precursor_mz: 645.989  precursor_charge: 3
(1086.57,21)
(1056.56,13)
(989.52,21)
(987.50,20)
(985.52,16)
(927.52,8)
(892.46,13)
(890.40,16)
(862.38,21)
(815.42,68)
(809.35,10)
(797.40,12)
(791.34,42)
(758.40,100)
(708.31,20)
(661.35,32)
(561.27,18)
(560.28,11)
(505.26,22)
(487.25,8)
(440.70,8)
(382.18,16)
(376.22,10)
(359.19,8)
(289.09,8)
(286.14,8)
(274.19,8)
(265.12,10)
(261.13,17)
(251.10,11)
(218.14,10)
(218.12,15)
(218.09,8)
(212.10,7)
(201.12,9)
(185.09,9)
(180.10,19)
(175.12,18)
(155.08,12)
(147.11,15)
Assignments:
ion	m/z
y7	758.40
y8	815.42
b7-H2O	791.34
y6	661.35
y4	505.26
b8-H2O	862.38
b6	708.31
y3-NH3^2	180.10
b5	561.27
b2	261.13
y10	985.52
y1	147.11
y11	1056.56
int(GP)	155.08
y3	376.22
b7	809.35
y3-NH3	359.19
int(GVE)	286.14
y4-H2O	487.25
int(GPG)	212.10
Best hit: LM[Oxidation]ATQM[Oxidation]TAAGLGPGVEQTK
Probability: 99%
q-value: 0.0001
Protein: Symplekin (SYMPK, Q92797)
Location: 452-470
Protein's organism: Homo sapiens
Residues whose order the peaks leave open: L1-M2, A3-Q5, G10-L11, G14-V15, Q17-T18

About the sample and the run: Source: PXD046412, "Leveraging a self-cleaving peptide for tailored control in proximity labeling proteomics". The origin of the sample is Homo sapiens. Experimental condition: material: cells; extract: streptavidin pull-down of biotinylated proteins. Digest: trypsin. Measurements were performed with Q Exactive HF as the instrument. These are deconvoluted peaks, so an ion of higher charge, the precursor included, can appear at its 1+ m/z.